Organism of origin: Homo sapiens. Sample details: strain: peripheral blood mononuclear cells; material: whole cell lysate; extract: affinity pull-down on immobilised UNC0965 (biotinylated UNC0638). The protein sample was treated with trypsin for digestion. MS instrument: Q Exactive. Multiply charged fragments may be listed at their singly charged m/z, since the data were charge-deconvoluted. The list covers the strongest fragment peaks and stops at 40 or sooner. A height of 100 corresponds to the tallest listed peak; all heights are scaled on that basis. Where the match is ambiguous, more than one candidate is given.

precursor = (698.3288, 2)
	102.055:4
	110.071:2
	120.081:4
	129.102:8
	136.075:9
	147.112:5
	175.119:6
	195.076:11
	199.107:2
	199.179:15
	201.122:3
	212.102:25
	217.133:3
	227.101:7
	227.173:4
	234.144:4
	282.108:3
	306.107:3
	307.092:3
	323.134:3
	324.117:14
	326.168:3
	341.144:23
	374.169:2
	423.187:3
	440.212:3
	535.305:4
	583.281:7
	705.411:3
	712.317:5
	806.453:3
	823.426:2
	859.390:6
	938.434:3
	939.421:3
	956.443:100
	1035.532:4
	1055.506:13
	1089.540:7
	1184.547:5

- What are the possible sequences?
  NPEVPFESSAYR (confidence 99%)

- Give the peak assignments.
  E immonium 102.055
F immonium 120.081
Y immonium 136.075
y1 175.119
b2-17 195.076
int. PE-28 199.107
b2 212.102
int. PE 227.101
b3-18 323.134
b3-17 324.117
int. PEV 326.168
b3 341.144
int. PFE 374.169
b4-17 423.187
b4 440.212
y5 583.281
y6 712.317
y7 859.390
y8-18 938.434
y8-17 939.421
y8 956.443
y9 1055.506
y10 1184.547

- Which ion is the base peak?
  Assignment for m/z 956.443: y8, i.e. the last 8 residues (PFESSAYR), charge 1+.

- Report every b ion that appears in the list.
  b2, b3 and b4.

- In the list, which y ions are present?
  y1, y5, y6, y7, y8, y9 and y10.

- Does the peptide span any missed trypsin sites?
  Count: 0.